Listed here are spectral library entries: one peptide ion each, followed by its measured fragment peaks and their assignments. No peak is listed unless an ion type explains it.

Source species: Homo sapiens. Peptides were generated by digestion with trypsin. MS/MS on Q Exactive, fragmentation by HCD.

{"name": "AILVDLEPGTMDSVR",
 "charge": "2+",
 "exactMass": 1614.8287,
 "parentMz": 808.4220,
 "mz_values": [157.134, 175.119, 185.128, 298.212, 328.187, 358.160, 361.217, 397.207, 455.216, 512.306, 844.395, 845.385, 862.407, 973.440, 991.449, 1104.537, 1122.580, 1219.569, 1318.636],
 "intensity_values": [0.238, 0.171, 0.583, 0.377, 0.190, 0.062, 0.196, 0.074, 0.042, 0.054, 0.040, 0.044, 1.000, 0.069, 0.171, 0.179, 0.050, 0.351, 0.133],
 "assignment": ["a2", "y1", "b2", "b3", "internal-LVD", "internal-DLE", "y3", "internal-LEPG", "internal-DLEP", "b5", "y8-H2O", "y8-NH3", "y8", "y9-H2O", "y9", "y10", "b11-H2O", "y11", "y12"]}
Match confidence: almost certain